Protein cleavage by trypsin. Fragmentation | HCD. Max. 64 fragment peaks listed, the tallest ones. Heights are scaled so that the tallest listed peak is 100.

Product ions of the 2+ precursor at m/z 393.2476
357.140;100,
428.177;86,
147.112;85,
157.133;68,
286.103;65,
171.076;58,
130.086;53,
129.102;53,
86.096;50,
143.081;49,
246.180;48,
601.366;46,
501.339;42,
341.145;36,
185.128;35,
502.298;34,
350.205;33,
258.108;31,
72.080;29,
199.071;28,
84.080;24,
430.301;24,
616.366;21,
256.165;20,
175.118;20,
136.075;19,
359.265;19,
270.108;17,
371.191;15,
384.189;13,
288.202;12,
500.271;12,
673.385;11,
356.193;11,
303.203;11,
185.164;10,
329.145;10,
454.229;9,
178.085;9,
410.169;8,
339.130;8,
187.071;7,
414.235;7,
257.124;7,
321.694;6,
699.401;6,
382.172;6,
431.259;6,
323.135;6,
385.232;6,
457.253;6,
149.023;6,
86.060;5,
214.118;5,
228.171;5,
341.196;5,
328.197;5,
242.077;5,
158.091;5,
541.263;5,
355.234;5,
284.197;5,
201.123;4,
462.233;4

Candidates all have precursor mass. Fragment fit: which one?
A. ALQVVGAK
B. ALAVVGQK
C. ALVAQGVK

It's C: ALVAQGVK.

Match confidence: 99%
Annotated peaks:
| m/z | ion |
|---|---|
| 72.080 | imm. V |
| 84.080 | imm. K-NH3 |
| 86.096 | imm. L/I |
| 129.102 | y1-H2O |
| 130.086 | y1-NH3 |
| 147.112 | y1 |
| 157.133 | a2 |
| 185.128 | b2 |
| 228.171 | y2-H2O |
| 246.180 | y2 |
| 257.124 | internal AQG |
| 284.197 | b3 |
| 303.203 | y3 |
| 355.234 | b4 |
| 356.193 | internal VAQG |
| 414.235 | y4-NH3 |
| 431.259 | y4 |
| 502.298 | y5 |
| 601.366 | y6 |